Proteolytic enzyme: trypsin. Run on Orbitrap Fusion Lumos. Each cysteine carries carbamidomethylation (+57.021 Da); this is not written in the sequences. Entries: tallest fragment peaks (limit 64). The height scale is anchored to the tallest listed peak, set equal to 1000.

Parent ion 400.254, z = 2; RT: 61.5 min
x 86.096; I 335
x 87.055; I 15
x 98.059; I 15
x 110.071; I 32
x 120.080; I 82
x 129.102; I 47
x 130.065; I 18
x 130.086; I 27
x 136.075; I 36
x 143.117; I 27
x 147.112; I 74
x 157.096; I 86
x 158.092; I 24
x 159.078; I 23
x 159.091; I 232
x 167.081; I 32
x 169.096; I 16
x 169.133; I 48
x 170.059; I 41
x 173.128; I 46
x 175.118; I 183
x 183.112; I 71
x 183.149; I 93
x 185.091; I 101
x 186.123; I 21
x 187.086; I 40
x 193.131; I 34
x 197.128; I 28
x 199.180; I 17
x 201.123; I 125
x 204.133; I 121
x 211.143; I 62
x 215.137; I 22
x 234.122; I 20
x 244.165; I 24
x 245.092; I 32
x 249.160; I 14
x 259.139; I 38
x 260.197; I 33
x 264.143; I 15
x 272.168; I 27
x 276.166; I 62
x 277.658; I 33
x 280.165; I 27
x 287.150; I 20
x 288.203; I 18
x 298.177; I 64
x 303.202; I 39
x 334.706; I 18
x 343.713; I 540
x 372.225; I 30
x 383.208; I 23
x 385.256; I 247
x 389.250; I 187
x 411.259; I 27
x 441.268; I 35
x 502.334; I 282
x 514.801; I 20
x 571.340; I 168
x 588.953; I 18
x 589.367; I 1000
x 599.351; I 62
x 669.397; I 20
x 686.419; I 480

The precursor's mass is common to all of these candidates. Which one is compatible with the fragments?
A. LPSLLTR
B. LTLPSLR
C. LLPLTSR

Candidate A, LPSLLTR.

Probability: 0.99
Fragment matches: 86.096: immonium L/I; 157.096: internal-PS-28; 158.092: y1-17; 167.081: internal-PS-18; 173.128: internal-SL-28; 175.118: y1; 183.112: internal-SL-18; 183.149: a2; 185.091: internal-PS; 193.131: b2-18; 197.128: internal-LT-18; 201.123: internal-SL; 211.143: b2; 215.137: internal-LT; 259.139: y2-17; 276.166: y2; 280.165: b3-18; 298.177: b3; 334.706: y6-18^2; 343.713: y6^2; 372.225: y3-17; 389.250: y3; 411.259: b4; 502.334: y4; 589.367: y5; 669.397: y6-17; 686.419: y6